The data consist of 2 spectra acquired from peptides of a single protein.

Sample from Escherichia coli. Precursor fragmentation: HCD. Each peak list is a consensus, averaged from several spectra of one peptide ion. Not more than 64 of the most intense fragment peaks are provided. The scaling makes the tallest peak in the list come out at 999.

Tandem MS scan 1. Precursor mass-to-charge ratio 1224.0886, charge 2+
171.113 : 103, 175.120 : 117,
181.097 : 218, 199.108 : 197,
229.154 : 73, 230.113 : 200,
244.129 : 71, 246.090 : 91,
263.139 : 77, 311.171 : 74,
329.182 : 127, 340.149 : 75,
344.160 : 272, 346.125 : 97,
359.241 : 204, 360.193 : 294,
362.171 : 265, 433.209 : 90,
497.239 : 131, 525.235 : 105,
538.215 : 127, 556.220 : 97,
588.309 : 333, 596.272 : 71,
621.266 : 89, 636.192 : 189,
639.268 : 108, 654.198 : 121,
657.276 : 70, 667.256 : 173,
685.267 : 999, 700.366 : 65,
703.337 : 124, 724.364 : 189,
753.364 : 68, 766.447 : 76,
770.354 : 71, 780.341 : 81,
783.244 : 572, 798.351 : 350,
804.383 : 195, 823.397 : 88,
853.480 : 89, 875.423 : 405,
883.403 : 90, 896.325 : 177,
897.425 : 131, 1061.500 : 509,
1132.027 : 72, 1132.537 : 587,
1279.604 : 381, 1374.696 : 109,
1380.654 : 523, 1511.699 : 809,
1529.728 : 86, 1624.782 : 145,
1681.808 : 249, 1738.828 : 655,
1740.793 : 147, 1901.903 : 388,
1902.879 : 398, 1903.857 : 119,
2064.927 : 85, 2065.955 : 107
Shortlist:
1) AIPTYYGGIMTFAWATDNDALR: confident, 99%
Peak assignments: 175.120 [y1], 359.241 [y3], 588.309 [y5], 703.337 [y6], 804.383 [y7], 875.423 [y8], 1061.500 [y9], 1132.537 [y10], 1279.604 [y11], 1380.654 [y12], 1511.699 [y13], 1624.782 [y14], 1681.808 [y15], 1738.828 [y16], 1901.903 [y17], 2064.927 [y18], 1132.027 [y20^2], 823.397 [b8], 171.113 [int(GI)], 181.097 [int(PT-H2O)], 199.108 [int(PT)], 344.160 [int(PTY-H2O)], 362.171 [int(PTY)], 525.235 [int(PTYY)], 1902.879 [y17+i], 1903.857 [y17+2i], 2065.955 [y18+i]

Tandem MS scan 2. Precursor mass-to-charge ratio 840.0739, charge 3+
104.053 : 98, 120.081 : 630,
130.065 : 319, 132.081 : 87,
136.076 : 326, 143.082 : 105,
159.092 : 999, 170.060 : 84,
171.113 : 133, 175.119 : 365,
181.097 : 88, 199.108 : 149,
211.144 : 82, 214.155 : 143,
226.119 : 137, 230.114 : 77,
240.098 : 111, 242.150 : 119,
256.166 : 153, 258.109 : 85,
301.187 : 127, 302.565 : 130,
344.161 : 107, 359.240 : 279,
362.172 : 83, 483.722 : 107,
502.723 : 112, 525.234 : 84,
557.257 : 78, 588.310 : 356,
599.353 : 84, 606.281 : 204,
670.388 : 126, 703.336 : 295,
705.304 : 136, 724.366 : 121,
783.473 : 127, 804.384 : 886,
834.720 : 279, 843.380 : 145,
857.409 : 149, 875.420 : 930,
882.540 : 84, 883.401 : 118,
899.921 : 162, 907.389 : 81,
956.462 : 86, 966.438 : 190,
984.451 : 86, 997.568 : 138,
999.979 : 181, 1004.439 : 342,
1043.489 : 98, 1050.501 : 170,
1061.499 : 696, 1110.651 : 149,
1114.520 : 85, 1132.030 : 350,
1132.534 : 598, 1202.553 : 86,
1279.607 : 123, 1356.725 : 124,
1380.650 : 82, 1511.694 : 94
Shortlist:
1) AAIPTYYGGIMTFAWATDNDALR: confident, 99%
Peak assignments: 175.119 [y1], 359.240 [y3], 588.310 [y5], 703.336 [y6], 804.384 [y7], 875.420 [y8], 1061.499 [y9], 1132.534 [y10], 1279.607 [y11], 1380.650 [y12], 1511.694 [y13], 1132.030 [y20^2], 143.082 [b2], 256.166 [b3], 857.409 [y8-H2O], 1043.489 [y9-H2O], 1114.520 [y10-H2O], 171.113 [int(GI)], 181.097 [int(PT-H2O)], 199.108 [int(PT)], 211.144 [int(IP)], 344.161 [int(PTY-H2O)], 362.172 [int(PTY)], 525.234 [int(PTYY)], 104.053 [imm. M], 120.081 [imm. F], 136.076 [imm. Y], 159.092 [imm. W]

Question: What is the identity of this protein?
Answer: Polyamine aminopropyltransferase (speE, P09158).

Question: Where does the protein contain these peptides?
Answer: AAIPTYYGGIMTFAWATDNDALR (221-243), AIPTYYGGIMTFAWATDNDALR (222-243).

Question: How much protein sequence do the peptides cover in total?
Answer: They account for 23 of the protein's 288 residues (8%).